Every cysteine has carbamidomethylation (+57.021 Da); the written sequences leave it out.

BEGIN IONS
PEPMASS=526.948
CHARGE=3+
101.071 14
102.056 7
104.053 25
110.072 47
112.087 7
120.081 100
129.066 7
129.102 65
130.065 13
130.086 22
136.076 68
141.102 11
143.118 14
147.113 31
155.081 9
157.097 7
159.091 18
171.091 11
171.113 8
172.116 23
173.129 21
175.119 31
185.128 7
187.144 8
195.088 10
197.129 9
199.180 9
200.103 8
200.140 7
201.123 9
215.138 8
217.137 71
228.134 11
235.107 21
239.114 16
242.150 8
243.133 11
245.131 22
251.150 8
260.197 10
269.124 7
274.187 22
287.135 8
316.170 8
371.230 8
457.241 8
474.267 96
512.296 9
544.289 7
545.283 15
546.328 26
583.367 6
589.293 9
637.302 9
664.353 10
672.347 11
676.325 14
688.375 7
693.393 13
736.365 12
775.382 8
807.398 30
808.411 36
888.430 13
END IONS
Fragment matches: 147.113 = y1 +K, 260.197 = y2 +L, 546.328 = y5 +GQT, 693.393 = y6 +F, 544.289 = b4, 672.347 = b6 +AG, 129.102 = y1-H2O, 130.086 = y1-NH3, 200.103 = b3-NH3²⁺, 228.134 = internal-AGV, 269.124 = internal-GQT-H2O, 287.135 = internal-GQT, 101.071 = imm(Q), 120.081 = imm(F), 159.091 = imm(W)
ID: KTWQAGVDFGQTLK - almost certain
Calculated monoisotopic mass: 1577.8202 Da
Bonds covered: 6 of 13
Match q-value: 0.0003
Source protein: UBX domain-containing protein (NCU08955, V5INH4)
Protein positions: 291-304
Taxon: Neurospora crassa
Precursor neutral mass: 1577.822 Da

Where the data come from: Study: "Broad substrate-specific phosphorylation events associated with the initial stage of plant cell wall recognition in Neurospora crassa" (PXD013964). Sampled organism(s): Neurospora crassa. The sample: strain: FGSC 2489; genotype: wild type; medium: Vogel's salts, pre-grown on 2% sucrose; treatment: glucomannodextrins; dose: 2 mM; time: 2 minute. Protease: trypsin. The peptides were measured on Q Exactive.